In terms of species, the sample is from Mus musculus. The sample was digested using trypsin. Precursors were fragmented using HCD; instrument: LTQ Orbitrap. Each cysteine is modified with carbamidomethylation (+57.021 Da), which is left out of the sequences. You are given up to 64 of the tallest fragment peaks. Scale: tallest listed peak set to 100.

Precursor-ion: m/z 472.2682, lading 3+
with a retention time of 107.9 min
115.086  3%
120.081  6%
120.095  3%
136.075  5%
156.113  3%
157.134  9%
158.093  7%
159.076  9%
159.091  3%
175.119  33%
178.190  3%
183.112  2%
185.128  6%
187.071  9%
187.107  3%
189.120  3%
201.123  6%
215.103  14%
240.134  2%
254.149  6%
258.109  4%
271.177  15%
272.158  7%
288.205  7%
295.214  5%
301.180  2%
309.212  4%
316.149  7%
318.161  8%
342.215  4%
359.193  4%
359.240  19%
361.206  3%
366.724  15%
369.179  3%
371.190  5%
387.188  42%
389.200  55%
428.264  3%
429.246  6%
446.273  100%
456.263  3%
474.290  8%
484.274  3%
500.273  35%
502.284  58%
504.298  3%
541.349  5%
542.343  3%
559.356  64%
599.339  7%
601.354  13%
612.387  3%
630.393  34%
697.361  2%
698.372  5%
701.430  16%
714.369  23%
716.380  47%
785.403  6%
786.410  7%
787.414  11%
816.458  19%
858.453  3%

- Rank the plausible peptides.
  #1 [Dimethyl]-TGEAIVDAALSALR [0.90]

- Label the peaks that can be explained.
  175.119 is y1 | 288.205 is y2 | 359.240 is y3 | 446.273 is y4 | 559.356 is y5 | 630.393 is y6 | 701.430 is y7 | 816.458 is y8 | 187.107 is b2 | 316.149 is b3 | 387.188 is b4 | 500.273 is b5 | 599.339 is b6 | 714.369 is b7 | 785.403 is b8 | 158.093 is y1-NH3 | 271.177 is y2-NH3 | 342.215 is y3-NH3 | 428.264 is y4-H2O | 429.246 is y4-NH3 | 541.349 is y5-H2O | 612.387 is y6-H2O | 369.179 is b4-H2O | 359.193 is a4 | 157.134 is int AI-CO | 159.076 is int SA | 183.112 is int LS-H2O | 185.128 is int AI | 187.071 is int GE | 201.123 is int LS | 215.103 is int VD | 258.109 is int GEA | 371.190 is int GEAI

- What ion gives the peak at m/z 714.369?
  The ion at m/z 714.369 is b7, corresponding to the first 7 residues (TGEAIVD), charge 1+.

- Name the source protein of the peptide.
  Protein disulfide-isomerase A6 (Pdia6, Q922R8), residues 119 to 132.

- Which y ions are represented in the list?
  y1, y2, y3, y4, y5, y6, y7 and y8.